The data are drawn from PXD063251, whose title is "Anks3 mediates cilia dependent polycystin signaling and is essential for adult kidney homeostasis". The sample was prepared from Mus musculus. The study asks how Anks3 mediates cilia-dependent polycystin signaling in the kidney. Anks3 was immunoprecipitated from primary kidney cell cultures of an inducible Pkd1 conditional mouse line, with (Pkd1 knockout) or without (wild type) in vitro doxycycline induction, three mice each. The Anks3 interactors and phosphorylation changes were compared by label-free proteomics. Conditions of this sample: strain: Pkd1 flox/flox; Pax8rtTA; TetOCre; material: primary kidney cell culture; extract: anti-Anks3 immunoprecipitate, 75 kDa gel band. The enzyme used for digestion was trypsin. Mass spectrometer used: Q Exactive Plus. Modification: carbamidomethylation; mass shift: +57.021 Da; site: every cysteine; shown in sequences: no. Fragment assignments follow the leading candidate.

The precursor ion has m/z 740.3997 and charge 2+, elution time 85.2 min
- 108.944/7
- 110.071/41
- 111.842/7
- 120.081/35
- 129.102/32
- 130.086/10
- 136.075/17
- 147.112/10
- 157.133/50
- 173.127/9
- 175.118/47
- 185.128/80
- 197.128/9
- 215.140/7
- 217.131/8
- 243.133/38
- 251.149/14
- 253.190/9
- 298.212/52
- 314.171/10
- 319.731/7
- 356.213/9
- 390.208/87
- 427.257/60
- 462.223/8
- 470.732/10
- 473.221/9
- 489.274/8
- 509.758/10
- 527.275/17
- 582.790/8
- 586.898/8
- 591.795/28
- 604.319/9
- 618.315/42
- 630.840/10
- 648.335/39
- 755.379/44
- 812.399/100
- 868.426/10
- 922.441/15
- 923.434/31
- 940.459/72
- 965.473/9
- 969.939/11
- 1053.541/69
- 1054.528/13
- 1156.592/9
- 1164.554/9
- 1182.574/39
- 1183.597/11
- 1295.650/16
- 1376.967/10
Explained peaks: y1 +R (175.118), y4 +GAS (390.208), y6 +LD (618.315), y7 +H (755.379), y8 +G (812.399), y9 +Q (940.459), y9++ (470.732), y10 +L (1053.541), y10++ (527.275), y11 +E (1182.574), y11++ (591.795), y12++ +L (648.335), b2 +AL (185.128), b3 +L (298.212), b4 +E (427.257), y9-H2O (922.441), y9-NH3 (923.434), y9-NH3++ (462.223), y11-H2O++ (582.790), a2 (157.133), int. LE-CO (215.140), int. LE (243.133), int. HL (251.149), immonium H (110.071)
ID: ALLELQGHLDGASR (99%)
Modifications: none
Elemental formula: C63H106N20O21
Monoisotopic mass: 1478.7841 Da
Explained intensity: 75%
Bonds covered: 9 of 13
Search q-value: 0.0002
Taxon: Mus musculus
Order not fixed by the main ion series: A1-L2, L9-D10, G11-S13